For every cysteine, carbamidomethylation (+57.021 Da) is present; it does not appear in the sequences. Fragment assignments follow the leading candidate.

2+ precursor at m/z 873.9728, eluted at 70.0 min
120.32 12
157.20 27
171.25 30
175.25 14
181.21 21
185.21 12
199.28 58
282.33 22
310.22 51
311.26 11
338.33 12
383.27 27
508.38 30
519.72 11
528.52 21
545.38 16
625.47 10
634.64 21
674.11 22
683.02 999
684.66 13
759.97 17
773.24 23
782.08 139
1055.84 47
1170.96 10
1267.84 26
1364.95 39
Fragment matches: {"y1": 175.25, "b2": 185.21, "b3": 282.33, "b4": 383.27, "y5": 545.38, "y12^2": 634.64, "y13^2": 683.02, "y15-H2O^2": 773.24, "y15^2": 782.08, "y10": 1055.84, "y12": 1267.84, "y13": 1364.95}
Call: ALPTPPDPENGLSGILR (99%)
PTMs: none
Molecular formula: C77H127N21O25
Error: -0.1 ppm
Share of listed intensity explained: 80%
Bonds covered: 7 of 16
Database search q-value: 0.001
Source protein: MAGUK p55 subfamily member 4 (Mpp4, Q6P7F1)
Protein positions: 16-32
Taxon: Mus musculus

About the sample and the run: Species in the dataset: Homo sapiens and Mus musculus. Recorded for this sample: genotype: Abca4-/-Rdh8-/- double knockout; material: retina. The proteins underwent trypsin digestion. Fragmentation: HCD; instrument: Orbitrap Fusion Lumos. The fragment scans are low resolution (about ±0.5 m/z).